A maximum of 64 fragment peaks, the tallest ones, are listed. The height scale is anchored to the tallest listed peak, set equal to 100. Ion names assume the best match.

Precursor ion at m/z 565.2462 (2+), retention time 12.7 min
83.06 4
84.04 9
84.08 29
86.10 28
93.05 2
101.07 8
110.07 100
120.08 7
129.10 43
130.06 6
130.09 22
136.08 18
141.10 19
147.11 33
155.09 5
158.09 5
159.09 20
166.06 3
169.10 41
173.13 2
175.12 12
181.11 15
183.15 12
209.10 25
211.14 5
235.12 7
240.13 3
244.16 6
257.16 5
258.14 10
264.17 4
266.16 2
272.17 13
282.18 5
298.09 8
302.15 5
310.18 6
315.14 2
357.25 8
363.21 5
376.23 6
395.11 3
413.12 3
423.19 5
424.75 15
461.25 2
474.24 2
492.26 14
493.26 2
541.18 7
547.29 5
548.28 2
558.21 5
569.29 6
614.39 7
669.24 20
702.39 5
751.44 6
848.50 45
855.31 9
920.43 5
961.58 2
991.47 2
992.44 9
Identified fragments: 84.04 is imm. Q-NH3, 84.08 is imm. K-NH3, 101.07 is imm. Q, 110.07 is imm. H, 129.10 is y1-H2O, 130.09 is y1-NH3, 147.11 is y1, 159.09 is imm. W, 257.16 is y2-H2O, 258.14 is y2-NH3, 298.09 is b2, 395.11 is b3-H2O, 413.12 is b3, 461.25 is y3, 541.18 is b4, 669.24 is b5, 855.31 is b6, 992.44 is y7
Proposed sequence: HC(+57.02)DQQWQK (99%)
Calculated mass: 1128.4771 Da; Backbone bonds with an ion: 7 of 7; Neutral mass: 1128.478 Da; Stretches of unproven order: none

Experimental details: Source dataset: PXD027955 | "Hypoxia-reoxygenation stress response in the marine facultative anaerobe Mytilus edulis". Derived from Mytilus edulis. The sample: material: digestive gland mitochondria; extract: phosphoprotein enrichment; treatment: hypoxia-reoxygenation (10 min anoxia, 15 min reoxygenation). Digestion: trypsin. Spectra were acquired on Q Exactive.